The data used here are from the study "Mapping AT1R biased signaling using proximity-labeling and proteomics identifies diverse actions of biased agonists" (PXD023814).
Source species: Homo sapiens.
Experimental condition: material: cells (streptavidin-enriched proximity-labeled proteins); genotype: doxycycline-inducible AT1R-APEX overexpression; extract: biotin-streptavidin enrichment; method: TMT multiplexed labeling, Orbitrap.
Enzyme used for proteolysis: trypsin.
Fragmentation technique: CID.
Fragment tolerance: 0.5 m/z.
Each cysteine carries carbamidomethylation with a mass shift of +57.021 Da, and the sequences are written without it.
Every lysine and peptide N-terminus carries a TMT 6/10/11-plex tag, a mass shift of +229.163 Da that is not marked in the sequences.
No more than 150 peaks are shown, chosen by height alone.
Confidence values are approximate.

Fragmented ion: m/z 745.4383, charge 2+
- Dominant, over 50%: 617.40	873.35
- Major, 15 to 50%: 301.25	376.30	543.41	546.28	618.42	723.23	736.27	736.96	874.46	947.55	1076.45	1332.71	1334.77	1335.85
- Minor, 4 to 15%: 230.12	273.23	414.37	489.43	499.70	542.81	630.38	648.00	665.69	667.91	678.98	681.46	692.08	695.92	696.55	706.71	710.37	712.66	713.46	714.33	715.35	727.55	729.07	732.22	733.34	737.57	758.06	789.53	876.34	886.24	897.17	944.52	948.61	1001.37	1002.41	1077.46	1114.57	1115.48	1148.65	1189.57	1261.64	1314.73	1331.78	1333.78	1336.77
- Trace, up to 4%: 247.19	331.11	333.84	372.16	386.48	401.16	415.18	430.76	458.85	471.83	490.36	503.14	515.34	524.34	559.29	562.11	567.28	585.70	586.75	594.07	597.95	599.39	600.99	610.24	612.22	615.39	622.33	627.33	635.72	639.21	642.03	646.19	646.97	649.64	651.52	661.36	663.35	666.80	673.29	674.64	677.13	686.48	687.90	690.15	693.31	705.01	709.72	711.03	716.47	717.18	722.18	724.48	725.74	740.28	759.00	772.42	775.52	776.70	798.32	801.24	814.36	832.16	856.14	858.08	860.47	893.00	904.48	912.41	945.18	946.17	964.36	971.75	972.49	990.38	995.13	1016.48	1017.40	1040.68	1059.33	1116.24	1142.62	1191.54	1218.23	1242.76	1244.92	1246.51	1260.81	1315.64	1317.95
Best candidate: AIESQDAGIK
How sure: very high
Calculated monoisotopic mass: 1488.8554 Da
Mass error: +4.5 ppm
Matched intensity: 53%
Cleavages seen: 9 of 9
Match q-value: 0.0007
Organism: Homo sapiens
Neutral mass: 1488.862 Da
Peptide ends: one end was not made by the enzyme
Explained peaks:
y1: 376.30
y2: 489.43
y3: 546.28
y4: 617.40
y5: 732.22
y6: 860.47
y7: 947.55
y8: 1076.45
y9: 1189.57
b1: 301.25
b2: 414.37
b3: 543.41
b4: 630.38
b6: 873.35
b7: 944.52
b8: 1001.37
b9: 1114.57
y5-H2O: 714.33
a1: 273.23
a3: 515.34
precursor-H2O++: 736.27
b2 isotope: 415.18
y2 isotope: 490.36
y4 isotope: 618.42
y5 isotope: 733.34
b6 isotope: 874.46
y7 isotope: 948.61
b8 isotope: 1002.41
y8 isotope: 1077.46
b9 isotope: 1115.48